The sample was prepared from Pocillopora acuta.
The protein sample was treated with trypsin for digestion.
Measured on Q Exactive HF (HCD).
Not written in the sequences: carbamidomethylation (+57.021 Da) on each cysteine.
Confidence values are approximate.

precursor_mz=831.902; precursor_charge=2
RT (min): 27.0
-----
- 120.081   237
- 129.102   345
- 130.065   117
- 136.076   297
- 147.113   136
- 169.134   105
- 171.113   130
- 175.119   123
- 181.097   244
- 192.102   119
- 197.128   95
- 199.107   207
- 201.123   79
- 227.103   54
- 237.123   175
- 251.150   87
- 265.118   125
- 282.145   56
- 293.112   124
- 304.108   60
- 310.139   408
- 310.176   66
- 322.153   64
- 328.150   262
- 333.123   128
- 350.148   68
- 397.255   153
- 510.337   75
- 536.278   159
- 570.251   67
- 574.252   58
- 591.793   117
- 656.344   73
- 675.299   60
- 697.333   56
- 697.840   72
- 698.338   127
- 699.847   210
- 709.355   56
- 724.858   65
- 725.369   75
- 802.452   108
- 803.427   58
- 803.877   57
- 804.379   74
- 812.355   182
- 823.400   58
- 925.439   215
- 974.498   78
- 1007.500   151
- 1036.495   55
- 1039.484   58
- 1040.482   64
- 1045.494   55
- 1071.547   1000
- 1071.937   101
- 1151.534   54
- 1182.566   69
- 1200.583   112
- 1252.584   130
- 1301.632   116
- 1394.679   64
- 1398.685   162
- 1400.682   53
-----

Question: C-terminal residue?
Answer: It is lysine (K).

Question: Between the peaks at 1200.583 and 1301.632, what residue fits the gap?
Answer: gap=101.049; residue=threonine (T); residue mass=101.048

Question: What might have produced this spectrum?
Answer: YTPTEPGDYEIHIK, 0.99

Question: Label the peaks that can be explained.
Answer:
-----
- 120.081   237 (none)
- 129.102   345 (y1-H2O+)
- 130.065   117 (none)
- 136.076   297 (imm. Y)
- 147.113   136 (y1+)
- 169.134   105 (none)
- 171.113   130 (none)
- 175.119   123 (none)
- 181.097   244 (none)
- 192.102   119 (none)
- 197.128   95 (none)
- 199.107   207 (none)
- 201.123   79 (none)
- 227.103   54 (none)
- 237.123   175 (a2+)
- 251.150   87 (none)
- 265.118   125 (b2+)
- 282.145   56 (none)
- 293.112   124 (none)
- 304.108   60 (none)
- 310.139   408 (int PTE-H2O)
- 310.176   66 (none)
- 322.153   64 (none)
- 328.150   262 (int PTE)
- 333.123   128 (none)
- 350.148   68 (none)
- 397.255   153 (y3+)
- 510.337   75 (y4+)
- 536.278   159 (y9++)
- 570.251   67 (none)
- 574.252   58 (b5-H2O+)
- 591.793   117 (y10-H2O++)
- 656.344   73 (none)
- 675.299   60 (int PGDYEI)
- 697.333   56 (none)
- 697.840   72 (none)
- 698.338   127 (none)
- 699.847   210 (y12++)
- 709.355   56 (none)
- 724.858   65 (none)
- 725.369   75 (none)
- 802.452   108 (y6+)
- 803.427   58 (none)
- 803.877   57 (none)
- 804.379   74 (none)
- 812.355   182 (none)
- 823.400   58 (parent-NH3++)
- 925.439   215 (none)
- 974.498   78 (y8+)
- 1007.500   151 (none)
- 1036.495   55 (none)
- 1039.484   58 (none)
- 1040.482   64 (none)
- 1045.494   55 (none)
- 1071.547   1000 (y9+)
- 1071.937   101 (none)
- 1151.534   54 (none)
- 1182.566   69 (y10-H2O+)
- 1200.583   112 (y10+)
- 1252.584   130 (none)
- 1301.632   116 (y11+)
- 1394.679   64 (none)
- 1398.685   162 (y12+)
- 1400.682   53 (none)
-----